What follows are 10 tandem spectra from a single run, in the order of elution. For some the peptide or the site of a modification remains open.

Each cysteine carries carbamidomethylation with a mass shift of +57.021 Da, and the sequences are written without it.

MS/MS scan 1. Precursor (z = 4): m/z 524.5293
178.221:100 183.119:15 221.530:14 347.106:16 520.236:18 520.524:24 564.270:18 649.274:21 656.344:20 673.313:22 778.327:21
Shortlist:
1) K[GG]LALKYHPDKNPNEGEK, probability 0.30
2) KLALK[GG]YHPDKNPNEGEK, probability 0.25
The fragments leave the site open.
Fragment ions, assuming the first:
* 673.313 = y6
* 564.270 = y10++

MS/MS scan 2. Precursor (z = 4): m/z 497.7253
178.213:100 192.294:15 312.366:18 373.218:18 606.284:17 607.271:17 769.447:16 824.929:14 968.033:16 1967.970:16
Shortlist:
1) TGCK[GG]TDGCAVCYKPTR, probability 0.55
2) TGCKTDGCAVCYK[GG]PTR, probability 0.05
The fragments leave the site open.
Fragment ions, assuming the first:
* 373.218 = y3
* 606.284 = y10++

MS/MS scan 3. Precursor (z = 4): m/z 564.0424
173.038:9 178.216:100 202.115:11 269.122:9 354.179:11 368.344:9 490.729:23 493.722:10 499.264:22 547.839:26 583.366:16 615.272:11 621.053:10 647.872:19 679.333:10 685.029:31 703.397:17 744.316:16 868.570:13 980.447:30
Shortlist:
1) KNQDEESQEAPELLK[GG]RPK, probability 0.85
2) KNQDEESQEAPELLKRPK[GG], probability 0.05
The fragments leave the site open.
Fragment ions, assuming the first:
* 547.839 = y8++
* 647.872 = y10++
* 703.397 = y11-NH3++
* 744.316 = b6
* 868.570 = y6
* 354.179 = b3-NH3
* 615.272 = b5

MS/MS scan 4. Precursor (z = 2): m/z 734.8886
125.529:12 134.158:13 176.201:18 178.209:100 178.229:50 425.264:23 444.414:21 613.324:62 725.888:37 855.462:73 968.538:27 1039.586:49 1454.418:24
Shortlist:
1) ETAQAIK[GG]GMHIR, probability 0.90
Fragment ions:
* 855.462 = y6
* 613.324 = y5
* 1039.586 = y8
* 725.888 = parent-H2O++
* 968.538 = y7
* 425.264 = y3

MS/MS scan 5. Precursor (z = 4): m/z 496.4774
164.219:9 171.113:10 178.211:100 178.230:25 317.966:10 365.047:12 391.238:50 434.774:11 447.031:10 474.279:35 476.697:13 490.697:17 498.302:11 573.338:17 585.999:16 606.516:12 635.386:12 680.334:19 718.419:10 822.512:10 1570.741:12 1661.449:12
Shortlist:
1) FDHHCPWVGNCVGK[GG]R, probability 0.60
Fragment ions:
* 474.279 = y3
* 490.697 = b7++
* 573.338 = y4

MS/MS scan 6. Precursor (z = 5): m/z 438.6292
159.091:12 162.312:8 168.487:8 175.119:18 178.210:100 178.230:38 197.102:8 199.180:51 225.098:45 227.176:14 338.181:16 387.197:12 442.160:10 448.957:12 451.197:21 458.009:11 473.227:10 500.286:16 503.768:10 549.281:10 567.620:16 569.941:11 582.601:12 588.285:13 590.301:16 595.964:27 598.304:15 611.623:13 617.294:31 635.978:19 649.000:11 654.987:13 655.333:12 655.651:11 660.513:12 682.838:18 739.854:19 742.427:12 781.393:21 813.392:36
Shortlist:
1) ILLSHFNWDKEK[GG]LM[Oxidation]ER, probability 0.70
2) ILLSHFNWDK[GG]EKLM[Oxidation]ER, probability 0.30
The fragments leave the site open.
Fragment ions, assuming the first:
* 199.180 = a2
* 813.392 = y11++
* 617.294 = y13+++
* 781.393 = y11-CH4SO++
* 451.197 = y3
* 739.854 = y10++
* 175.119 = y1
* 682.838 = y9++
* 338.181 = int LSH
* 500.286 = y4-CH4SO
* 227.176 = b2
* 588.285 = y12+++
* 654.987 = y14+++
* 159.091 = imm(W)
* 387.197 = y3-CH4SO

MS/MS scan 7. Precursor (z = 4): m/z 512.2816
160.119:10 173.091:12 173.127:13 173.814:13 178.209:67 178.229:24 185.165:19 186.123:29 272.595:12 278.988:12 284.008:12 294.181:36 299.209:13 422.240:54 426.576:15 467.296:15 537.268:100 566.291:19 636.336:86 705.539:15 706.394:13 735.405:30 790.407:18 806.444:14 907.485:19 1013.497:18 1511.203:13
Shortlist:
1) IGKPAPDFK[GG]ATAVVDGAFK, probability 0.98
Fragment ions:
* 537.268 = y5
* 636.336 = y6
* 422.240 = y4
* 294.181 = y2
* 735.405 = y7
* 186.123 = int GK
* 907.485 = y9
* 790.407 = y14++
* 467.296 = b5
* 806.444 = y8
* 299.209 = b3
* 173.091 = int AT

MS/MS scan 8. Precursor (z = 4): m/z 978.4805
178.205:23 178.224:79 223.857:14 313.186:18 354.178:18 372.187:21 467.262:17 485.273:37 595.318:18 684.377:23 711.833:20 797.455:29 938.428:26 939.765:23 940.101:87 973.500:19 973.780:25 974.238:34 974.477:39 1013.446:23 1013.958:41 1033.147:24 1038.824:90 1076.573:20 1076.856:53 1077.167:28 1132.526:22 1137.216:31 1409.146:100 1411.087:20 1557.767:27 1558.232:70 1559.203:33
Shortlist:
1) EK[GG]IQALPTVPVTEEHVGSGLECPVCKDDYALGER, probability 0.60
Fragment ions:
* 1409.146 = y25++
* 1038.824 = y28+++
* 485.273 = b3
* 974.238 = parent-NH3++++
* 797.455 = b6
* 938.428 = y8
* 939.765 = y25+++
* 1013.446 = y18++
* 684.377 = b5
* 372.187 = b2
* 711.833 = y12++
* 595.318 = b4-H2O
* 313.186 = int IQA
* 354.178 = b2-H2O
* 467.262 = b3-H2O

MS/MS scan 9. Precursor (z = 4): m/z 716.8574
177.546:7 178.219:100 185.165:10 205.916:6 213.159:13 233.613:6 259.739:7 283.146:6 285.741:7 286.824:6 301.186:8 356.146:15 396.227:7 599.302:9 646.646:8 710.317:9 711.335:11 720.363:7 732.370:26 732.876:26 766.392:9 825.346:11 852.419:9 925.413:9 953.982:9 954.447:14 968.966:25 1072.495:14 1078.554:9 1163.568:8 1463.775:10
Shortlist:
1) VLVFNPEEPDGGFPGLK[GG]WGGTHDGPK, probability 0.60
Fragment ions:
* 732.876 = y13++ isotope
* 732.370 = y13++
* 968.966 = y18++
* 356.146 = int PEE
* 954.447 = y9
* 213.159 = b2
* 711.335 = y7
* 185.165 = a2
* 301.186 = y3

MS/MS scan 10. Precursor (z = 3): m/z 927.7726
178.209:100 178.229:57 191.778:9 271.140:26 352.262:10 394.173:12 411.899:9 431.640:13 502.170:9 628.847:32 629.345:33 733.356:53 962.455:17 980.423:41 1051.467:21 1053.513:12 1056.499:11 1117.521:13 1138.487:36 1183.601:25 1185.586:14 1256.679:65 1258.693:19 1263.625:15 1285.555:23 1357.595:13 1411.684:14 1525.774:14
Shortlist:
1) AAQVFFLK[GG]GGYEAFSASCPELCSK, probability 0.90
Fragment ions:
* 733.356 = y6
* 980.423 = y8
* 1138.487 = y10
* 271.140 = b3
* 1285.555 = y11
* 394.173 = y3

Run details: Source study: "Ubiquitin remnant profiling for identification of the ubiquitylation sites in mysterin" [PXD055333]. The sample was taken from Homo sapiens. Recorded for this sample: strain: HEK293T; material: cells; genotype: mysterin ATPase mutant (K2426A/K2775A) overexpression; extract: K-ε-GG ubiquitin remnant peptide enrichment. Digestion: trypsin. Instrument = Orbitrap Fusion Lumos; fragmentation = HCD.